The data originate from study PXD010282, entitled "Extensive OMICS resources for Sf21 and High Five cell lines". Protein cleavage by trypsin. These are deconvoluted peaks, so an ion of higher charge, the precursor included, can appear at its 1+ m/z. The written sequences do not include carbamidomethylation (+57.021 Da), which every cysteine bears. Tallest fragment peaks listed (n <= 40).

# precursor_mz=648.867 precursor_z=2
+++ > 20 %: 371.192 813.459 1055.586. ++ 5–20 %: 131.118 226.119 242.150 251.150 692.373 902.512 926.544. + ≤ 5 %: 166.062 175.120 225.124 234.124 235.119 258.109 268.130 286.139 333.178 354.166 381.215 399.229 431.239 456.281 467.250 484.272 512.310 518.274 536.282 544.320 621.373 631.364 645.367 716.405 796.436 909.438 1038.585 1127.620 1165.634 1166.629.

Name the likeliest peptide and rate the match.
1. LQELPATIQQR (99%)

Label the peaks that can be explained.
175.120 = y1, 225.124 = b2-17, 242.150 = b2, 258.109 = internal QE, 354.166 = b3-17, 371.192 = b3, 431.239 = y3, 456.281 = a4, 467.250 = b4-17, 484.272 = b4, 544.320 = y4, 645.367 = y5, 716.405 = y6, 796.436 = y7-17, 813.459 = y7, 926.544 = y8, 1055.586 = y9, 1165.634 = y10-18, 1166.629 = y10-17

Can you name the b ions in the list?
b2, b3 and b4.

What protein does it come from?
Tripeptidyl-peptidase 2 (LOC113501996, A0A7E5WG84, Trichoplusia ni), residues 991 to 1001.

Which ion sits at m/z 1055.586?
Peak m/z 1055.586 -> y9: the last 9 residues (ELPATIQQR), charge 1+.

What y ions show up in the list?
y1, y3, y4, y5, y6, y7, y8 and y9.